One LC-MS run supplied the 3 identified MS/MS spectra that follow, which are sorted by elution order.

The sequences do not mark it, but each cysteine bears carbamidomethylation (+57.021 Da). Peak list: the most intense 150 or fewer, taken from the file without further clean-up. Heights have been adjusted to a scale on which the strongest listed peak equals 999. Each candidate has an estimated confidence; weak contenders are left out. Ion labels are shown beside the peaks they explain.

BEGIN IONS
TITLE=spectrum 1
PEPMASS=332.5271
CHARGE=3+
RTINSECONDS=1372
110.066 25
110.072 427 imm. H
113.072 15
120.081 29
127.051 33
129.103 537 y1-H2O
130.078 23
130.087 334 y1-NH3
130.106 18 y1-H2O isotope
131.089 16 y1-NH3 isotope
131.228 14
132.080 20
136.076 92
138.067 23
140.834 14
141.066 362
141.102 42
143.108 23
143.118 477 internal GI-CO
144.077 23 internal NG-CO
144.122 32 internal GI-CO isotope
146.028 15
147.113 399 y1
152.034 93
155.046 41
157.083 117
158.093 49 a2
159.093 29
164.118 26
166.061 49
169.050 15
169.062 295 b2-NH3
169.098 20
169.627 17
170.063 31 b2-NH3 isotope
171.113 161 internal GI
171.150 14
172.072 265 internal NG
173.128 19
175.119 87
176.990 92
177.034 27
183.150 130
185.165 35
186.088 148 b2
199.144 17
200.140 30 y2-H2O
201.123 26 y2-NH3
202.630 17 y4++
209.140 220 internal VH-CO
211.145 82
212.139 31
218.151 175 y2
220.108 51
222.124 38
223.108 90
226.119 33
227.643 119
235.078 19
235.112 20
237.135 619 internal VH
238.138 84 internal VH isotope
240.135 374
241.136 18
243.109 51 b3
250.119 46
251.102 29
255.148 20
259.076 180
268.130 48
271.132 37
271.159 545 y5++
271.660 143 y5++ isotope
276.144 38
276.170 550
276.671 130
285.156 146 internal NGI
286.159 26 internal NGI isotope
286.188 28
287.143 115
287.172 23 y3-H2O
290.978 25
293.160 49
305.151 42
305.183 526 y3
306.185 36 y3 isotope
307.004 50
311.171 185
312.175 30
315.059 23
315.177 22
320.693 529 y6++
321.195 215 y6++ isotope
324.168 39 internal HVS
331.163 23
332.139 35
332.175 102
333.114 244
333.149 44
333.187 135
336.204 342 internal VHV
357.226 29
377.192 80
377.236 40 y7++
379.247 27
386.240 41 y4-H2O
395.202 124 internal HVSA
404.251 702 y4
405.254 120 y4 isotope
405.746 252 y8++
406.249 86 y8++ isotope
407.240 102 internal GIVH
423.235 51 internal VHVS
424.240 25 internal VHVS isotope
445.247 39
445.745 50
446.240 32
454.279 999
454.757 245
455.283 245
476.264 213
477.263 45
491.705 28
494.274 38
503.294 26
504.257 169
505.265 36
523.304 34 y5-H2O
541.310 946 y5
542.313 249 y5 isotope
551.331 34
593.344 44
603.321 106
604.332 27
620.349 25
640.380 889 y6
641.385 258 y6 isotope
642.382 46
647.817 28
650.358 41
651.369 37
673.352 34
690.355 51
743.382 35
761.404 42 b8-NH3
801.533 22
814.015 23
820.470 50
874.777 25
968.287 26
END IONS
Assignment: ANGIVHVSAK (99%)
Modifications: none | Bonds covered: 8 of 9 | Order taken from the database: A1-N2

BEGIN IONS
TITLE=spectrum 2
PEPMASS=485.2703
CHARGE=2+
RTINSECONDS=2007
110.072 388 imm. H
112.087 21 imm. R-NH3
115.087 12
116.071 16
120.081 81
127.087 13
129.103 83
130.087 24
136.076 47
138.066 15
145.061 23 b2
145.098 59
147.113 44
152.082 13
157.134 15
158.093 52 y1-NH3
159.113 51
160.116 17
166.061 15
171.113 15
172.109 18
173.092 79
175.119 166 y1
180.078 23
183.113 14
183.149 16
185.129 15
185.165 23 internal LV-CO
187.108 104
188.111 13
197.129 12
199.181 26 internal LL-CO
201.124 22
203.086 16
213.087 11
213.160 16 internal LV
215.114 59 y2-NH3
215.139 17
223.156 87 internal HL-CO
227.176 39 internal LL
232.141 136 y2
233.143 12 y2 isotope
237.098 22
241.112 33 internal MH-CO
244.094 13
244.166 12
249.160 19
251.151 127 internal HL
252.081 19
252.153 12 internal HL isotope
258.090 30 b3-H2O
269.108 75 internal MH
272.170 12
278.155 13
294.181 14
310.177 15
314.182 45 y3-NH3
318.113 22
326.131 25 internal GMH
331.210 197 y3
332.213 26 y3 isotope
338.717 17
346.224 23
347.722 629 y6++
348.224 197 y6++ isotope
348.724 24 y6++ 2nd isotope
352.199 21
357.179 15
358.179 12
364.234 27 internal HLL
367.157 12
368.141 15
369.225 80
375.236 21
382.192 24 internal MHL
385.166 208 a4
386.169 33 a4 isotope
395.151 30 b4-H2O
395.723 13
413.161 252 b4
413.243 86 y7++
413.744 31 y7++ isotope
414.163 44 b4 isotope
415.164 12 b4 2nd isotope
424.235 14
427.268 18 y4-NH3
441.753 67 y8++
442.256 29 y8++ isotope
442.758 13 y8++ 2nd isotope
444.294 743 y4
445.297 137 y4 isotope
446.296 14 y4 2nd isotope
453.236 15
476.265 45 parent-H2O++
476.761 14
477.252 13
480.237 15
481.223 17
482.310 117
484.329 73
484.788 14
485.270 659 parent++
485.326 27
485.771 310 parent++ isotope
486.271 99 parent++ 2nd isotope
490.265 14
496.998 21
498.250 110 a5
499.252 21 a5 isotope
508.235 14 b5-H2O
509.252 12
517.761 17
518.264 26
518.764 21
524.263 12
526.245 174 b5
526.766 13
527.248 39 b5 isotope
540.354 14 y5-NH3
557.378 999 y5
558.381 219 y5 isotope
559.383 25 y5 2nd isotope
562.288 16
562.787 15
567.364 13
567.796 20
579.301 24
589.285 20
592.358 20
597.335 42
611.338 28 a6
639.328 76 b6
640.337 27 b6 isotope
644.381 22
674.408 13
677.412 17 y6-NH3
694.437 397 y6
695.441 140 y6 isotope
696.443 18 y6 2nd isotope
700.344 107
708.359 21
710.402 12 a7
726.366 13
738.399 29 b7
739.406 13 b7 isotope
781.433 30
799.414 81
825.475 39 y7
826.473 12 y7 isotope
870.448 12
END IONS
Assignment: SGMHLLVGR (99%)
Modifications: none | Bonds covered: 8 of 8 | Order taken from the database: none

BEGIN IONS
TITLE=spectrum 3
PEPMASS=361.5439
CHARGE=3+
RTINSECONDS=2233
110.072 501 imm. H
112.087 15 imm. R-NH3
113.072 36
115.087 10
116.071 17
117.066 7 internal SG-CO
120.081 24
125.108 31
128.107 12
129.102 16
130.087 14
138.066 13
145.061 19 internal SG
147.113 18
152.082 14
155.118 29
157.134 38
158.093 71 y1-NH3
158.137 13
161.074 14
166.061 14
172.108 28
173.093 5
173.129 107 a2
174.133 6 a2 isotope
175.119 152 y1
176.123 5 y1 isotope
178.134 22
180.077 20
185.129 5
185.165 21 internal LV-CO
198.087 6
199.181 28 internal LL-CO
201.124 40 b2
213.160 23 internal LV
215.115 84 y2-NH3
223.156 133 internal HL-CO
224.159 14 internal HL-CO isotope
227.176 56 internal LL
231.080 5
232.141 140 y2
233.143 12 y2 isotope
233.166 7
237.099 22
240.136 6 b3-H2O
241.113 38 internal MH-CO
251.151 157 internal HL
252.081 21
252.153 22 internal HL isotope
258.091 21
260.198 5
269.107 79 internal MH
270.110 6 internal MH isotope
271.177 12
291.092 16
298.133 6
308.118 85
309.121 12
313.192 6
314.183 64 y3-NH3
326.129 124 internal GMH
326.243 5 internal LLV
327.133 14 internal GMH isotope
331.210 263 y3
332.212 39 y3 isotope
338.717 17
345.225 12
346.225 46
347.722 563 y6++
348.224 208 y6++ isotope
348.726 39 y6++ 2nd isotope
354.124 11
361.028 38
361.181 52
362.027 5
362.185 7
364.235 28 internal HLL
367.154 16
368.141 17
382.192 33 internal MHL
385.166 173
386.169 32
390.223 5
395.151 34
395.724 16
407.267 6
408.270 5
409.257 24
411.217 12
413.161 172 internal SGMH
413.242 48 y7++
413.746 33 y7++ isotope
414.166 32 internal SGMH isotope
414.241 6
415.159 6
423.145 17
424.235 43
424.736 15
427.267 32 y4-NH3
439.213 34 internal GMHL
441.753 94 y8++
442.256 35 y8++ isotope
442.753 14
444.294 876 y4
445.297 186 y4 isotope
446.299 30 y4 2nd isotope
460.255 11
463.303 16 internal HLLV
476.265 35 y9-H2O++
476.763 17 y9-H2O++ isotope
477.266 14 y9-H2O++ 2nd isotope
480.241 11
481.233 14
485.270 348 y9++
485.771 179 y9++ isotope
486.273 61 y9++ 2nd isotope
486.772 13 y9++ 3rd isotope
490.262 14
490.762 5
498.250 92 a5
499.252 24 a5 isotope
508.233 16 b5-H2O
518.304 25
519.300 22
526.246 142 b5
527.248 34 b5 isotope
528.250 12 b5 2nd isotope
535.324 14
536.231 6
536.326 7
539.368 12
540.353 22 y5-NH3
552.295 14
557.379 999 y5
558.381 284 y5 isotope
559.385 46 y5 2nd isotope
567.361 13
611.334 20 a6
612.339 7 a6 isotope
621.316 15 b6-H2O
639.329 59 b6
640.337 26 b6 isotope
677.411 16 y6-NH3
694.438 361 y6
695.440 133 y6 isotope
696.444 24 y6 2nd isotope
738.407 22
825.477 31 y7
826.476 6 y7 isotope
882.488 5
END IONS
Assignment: LSGMHLLVGR (99%)
Modifications: none | Bonds covered: 9 of 9 | Order taken from the database: none

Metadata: This sample is of Homo sapiens origin. For these spectra the fragmentation method was HCD.